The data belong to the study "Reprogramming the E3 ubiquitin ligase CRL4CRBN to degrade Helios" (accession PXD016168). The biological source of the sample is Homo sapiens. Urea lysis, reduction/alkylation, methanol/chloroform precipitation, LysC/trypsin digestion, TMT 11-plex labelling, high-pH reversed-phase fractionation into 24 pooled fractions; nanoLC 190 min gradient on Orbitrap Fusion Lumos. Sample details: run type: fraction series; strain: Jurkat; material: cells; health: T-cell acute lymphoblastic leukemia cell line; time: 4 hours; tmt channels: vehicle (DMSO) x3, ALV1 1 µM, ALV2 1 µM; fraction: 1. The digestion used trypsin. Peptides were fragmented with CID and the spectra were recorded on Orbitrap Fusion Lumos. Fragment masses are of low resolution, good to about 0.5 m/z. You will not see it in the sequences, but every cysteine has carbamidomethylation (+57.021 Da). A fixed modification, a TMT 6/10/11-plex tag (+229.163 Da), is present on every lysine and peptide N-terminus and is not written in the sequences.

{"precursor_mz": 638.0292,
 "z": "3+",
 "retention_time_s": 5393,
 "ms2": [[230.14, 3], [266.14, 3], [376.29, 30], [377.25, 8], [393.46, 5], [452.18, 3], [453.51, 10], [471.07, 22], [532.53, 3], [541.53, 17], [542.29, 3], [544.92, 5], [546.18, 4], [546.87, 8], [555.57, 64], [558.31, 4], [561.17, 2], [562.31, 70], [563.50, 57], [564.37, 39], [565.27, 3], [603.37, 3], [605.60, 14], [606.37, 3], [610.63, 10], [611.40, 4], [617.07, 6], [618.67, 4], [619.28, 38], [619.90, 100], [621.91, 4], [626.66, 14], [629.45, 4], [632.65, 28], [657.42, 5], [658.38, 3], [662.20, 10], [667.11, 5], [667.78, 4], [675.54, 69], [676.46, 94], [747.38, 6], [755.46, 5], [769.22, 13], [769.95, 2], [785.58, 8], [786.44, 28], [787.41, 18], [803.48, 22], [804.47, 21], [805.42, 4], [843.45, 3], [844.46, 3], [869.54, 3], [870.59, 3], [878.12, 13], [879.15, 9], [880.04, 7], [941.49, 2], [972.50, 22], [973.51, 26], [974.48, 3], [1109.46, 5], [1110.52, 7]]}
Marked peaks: 562.31 [y2]; 675.54 [y3]; 555.57 [b8 2+]; 619.28 [b9 2+]; 376.29 [y1]; 786.44 [b5]; 471.07 [y5 2+]; 803.48 [y4]; 972.50 [b7]; 787.41 [b5 isotope]; 769.22 [b11 2+]; 377.25 [y1 isotope]; 785.58 [y11 2+]; 558.31 [b3]; 843.45 [b6]
Sequence: LSQVEGEHQLWK - secure, 99%
PTMs: only the fixed ones
Theoretical neutral mass: 1911.0620 Da
Intensity explained: 41%
Bond coverage: 9 of 11
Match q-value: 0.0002
From protein: Centromere protein F (CENPF, P49454)
Protein positions: 2541-2552
Protein's organism: Homo sapiens
Stretches of unproven order: S2-Q3, V4-E5